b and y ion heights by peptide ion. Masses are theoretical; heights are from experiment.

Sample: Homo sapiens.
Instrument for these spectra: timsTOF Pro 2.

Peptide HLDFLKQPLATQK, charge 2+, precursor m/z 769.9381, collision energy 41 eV
• 251.150: 57 b2
• 366.177: 9 b3
• 376.219: 63 y3
• 513.246: 82 b4
• 560.340: 48 y5
• 626.330: 69 b5
• 657.393: 100 y6
• 754.425: 61 b6
• 785.452: 51 y7
• 882.483: 68 b7
• 913.547: 46 y8
• 979.536: 52 b8
• 1026.631: 60 y9
• 1092.620: 67 b9
• 1163.657: 51 b10
• 1173.699: 57 y10
• 1264.705: 65 b11
• 1288.726: 9 y11
• 1401.810: 60 y12

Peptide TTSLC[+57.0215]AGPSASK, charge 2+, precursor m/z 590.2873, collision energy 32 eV
• 489.267: 67 y5
• 546.288: 77 y6
• 617.325: 35 y7
• 777.356: 100 y8
• 890.440: 50 y9
• 977.472: 60 y10
• 1078.520: 45 y11

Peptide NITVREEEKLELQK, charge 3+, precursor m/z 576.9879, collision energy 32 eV
• 275.171: 74 y2
• 379.742: 28 y6^2+
• 388.255: 49 y3
• 444.263: 53 y7^2+
• 517.298: 31 y4
• 606.833: 40 b10^2+
• 630.382: 91 y5
• 651.357: 52 y10^2+
• 700.891: 77 y11^2+
• 727.896: 47 b12^2+
• 751.415: 100 y12^2+
• 758.477: 64 y6
• 807.957: 96 y13^2+
• 842.437: 27 b7
• 971.479: 30 b8
• 1145.605: 30 y9
• 1301.706: 35 y10

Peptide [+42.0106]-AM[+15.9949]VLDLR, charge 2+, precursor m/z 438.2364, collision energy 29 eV
• 288.203: 61 y2
• 360.159: 67 b3
• 403.230: 60 y3
• 516.314: 100 y4
• 762.418: 23 y6

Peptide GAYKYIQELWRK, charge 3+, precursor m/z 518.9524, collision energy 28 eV
• 412.719: 42 b7^2+
• 420.224: 35 b4
• 430.243: 55 y6^2+
• 489.293: 47 y3
• 568.317: 49 y8^2+
• 583.287: 73 b5
• 602.377: 39 y4
• 632.364: 48 y9^2+
• 696.372: 59 b6
• 713.896: 67 y10^2+
• 731.420: 100 y5
• 824.430: 14 b7
• 859.478: 34 y6
• 953.473: 51 b8
• 972.562: 33 y7
• 1135.626: 42 y8

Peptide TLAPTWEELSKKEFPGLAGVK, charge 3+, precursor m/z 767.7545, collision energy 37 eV
• 215.139: 34 b2
• 286.176: 49 b3
• 544.345: 16 y6
• 641.398: 10 y7
• 670.356: 15 b6
• 687.411: 22 y13^2+
• 788.466: 12 y8
• 909.493: 24 y16^2+
• 917.509: 16 y9
• 960.017: 16 y17^2+
• 1000.030: 24 b18^2+
• 1008.544: 100 y18^2+
• 1044.062: 26 y19^2+
• 1045.604: 13 y10
• 1100.604: 15 y20^2+
• 1173.699: 11 y11
• 1260.731: 13 y12

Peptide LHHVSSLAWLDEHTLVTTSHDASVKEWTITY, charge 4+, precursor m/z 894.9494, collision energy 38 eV
• 251.150: 94 b2
• 283.129: 100 y2
• 388.209: 50 b3
• 497.261: 43 y4
• 574.310: 59 b5
• 630.330: 58 b11^2+
• 661.342: 38 b6
• 683.340: 43 y5
• 813.905: 50 b14^2+
• 845.463: 60 b8
• 1031.542: 51 b9
• 1064.545: 89 b19^2+
• 1095.047: 57 y19^2+
• 1197.615: 54 y10
• 1226.106: 68 b22^2+

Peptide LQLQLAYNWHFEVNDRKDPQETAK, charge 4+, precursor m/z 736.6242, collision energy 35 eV
• 242.150: 81 b2
• 355.234: 67 b3
• 483.293: 100 b4
• 596.377: 63 b5
• 634.333: 43 b10^2+
• 667.414: 33 b6
• 673.352: 72 y6
• 765.381: 71 y13^2+
• 788.378: 46 y7
• 830.477: 42 b7
• 838.916: 96 y14^2+
• 907.445: 71 y15^2+
• 916.473: 40 y8
• 1000.485: 58 y16^2+
• 1057.506: 15 y17^2+
• 1139.038: 43 y18^2+
• 1174.556: 42 y19^2+
• 1231.098: 57 y20^2+

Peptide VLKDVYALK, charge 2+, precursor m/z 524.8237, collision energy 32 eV
• 260.197: 76 y2
• 331.234: 37 y3
• 456.282: 51 b4
• 494.297: 66 y4
• 555.350: 54 b5
• 593.366: 45 y5
• 708.393: 92 y6
• 718.413: 42 b6
• 789.451: 72 b7
• 836.488: 100 y7
• 902.535: 56 b8
• 949.572: 16 y8

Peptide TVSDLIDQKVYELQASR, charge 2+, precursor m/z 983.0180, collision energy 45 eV
• 403.182: 66 b4
• 516.266: 71 b5
• 574.331: 85 y5
• 629.350: 46 b6
• 703.373: 53 y6
• 744.377: 81 b7
• 866.437: 39 y7
• 872.436: 21 b8
• 965.505: 73 y8
• 1000.531: 57 b9
• 1093.600: 100 y9
• 1221.659: 30 y10
• 1336.686: 66 y11

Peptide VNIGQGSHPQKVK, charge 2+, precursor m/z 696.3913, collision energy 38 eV
• 214.119: 68 b2
• 327.203: 73 b3
• 374.276: 100 y3
• 599.388: 74 y5
• 656.336: 40 b7
• 793.395: 59 b8
• 823.478: 62 y7
• 880.500: 97 y8
• 1008.559: 11 y9
• 1065.580: 49 y10
• 1146.601: 52 b11
• 1178.664: 34 y11

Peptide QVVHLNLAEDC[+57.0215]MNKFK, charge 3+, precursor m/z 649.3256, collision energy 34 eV
• 294.181: 35 y2
• 346.198: 45 b6^2+
• 414.199: 37 y6^2+
• 464.262: 27 b4
• 471.712: 48 y7^2+
• 536.234: 100 y8^2+
• 536.319: 42 y4
• 560.293: 68 b10^2+
• 577.346: 34 b5
• 667.360: 42 y5
• 685.316: 40 y11^2+
• 691.389: 49 b6
• 741.858: 6 y12^2+
• 804.473: 68 b7
• 810.387: 59 y13^2+
• 827.390: 30 y6
• 942.417: 33 y7
• 1071.460: 24 y8
• 1142.497: 40 y9
• 1279.610: 41 b11

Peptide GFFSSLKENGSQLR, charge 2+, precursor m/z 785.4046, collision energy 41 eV
• 288.203: 47 y2
• 352.166: 28 b3
• 439.198: 40 b4
• 503.294: 20 y4
• 526.230: 35 b5
• 560.315: 28 y5
• 639.314: 100 b6
• 674.358: 51 y6
• 767.409: 29 b7
• 803.401: 81 y7
• 896.451: 26 b8
• 931.496: 65 y8
• 1010.494: 28 b9
• 1044.580: 45 y9
• 1067.516: 24 b10
• 1131.612: 13 y10
• 1218.644: 30 y11
• 1365.712: 5 y12

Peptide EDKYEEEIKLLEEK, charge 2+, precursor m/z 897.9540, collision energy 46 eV
• 245.077: 9 b2
• 276.155: 49 y2
• 405.198: 100 y3
• 518.282: 54 y4
• 631.366: 88 y5
• 665.278: 49 b5
• 759.461: 47 y6
• 794.320: 50 b6
• 872.545: 71 y7
• 1001.588: 41 y8
• 1036.447: 14 b8
• 1130.630: 10 y9
• 1259.673: 36 y10
• 1277.626: 24 b10
• 1390.710: 33 b11
• 1422.736: 51 y11